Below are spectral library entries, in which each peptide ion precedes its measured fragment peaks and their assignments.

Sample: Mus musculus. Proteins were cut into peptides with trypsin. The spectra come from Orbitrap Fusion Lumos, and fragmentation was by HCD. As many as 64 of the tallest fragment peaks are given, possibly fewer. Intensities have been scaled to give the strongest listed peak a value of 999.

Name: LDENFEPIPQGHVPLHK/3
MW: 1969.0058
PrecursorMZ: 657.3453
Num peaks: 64
110.07 95 Imm-H
120.08 226 Imm-F
129.10 68 y1-H2O
136.08 108
138.05 66
147.11 128 y1
178.22 83
178.23 154
183.11 77
183.15 191 internal-PI-CO
185.16 166
201.12 166 a2
204.09 77
211.14 117 internal-PI
213.16 233
226.08 104 internal-EN-H2O
229.12 466 b2
233.17 115
244.09 128 internal-EN
245.08 75 internal-DE
262.12 113 internal-NF
274.09 153
277.12 99 internal-FE
284.17 117 y2
292.10 89
315.13 63
345.16 84
358.16 138 b3
373.15 76 internal-ENF-H2O
391.16 66 internal-ENF
436.74 72
437.25 115
465.73 74
472.20 106 b4
494.31 338 y4
497.78 118
506.79 999 y9++
519.27 85 internal-PQGHV
541.70 66
563.33 71 y10++
593.38 79 y5
611.86 831 y11++
619.29 213
667.37 490 y12-H2O++
676.38 164 y12++
729.40 76
748.32 72 b6
749.91 176 y13++
787.47 107 y7
805.34 66
806.94 186 y14++
807.42 237
862.95 160 y15-NH3++
871.46 87 y15++
871.97 121 y15++ M+1
872.47 226 y15++ M+2
873.48 264
928.97 157 y16++
987.54 170
994.56 78
1012.57 911 y9
1100.61 187
1222.72 261 y11
1787.23 66
How sure: confident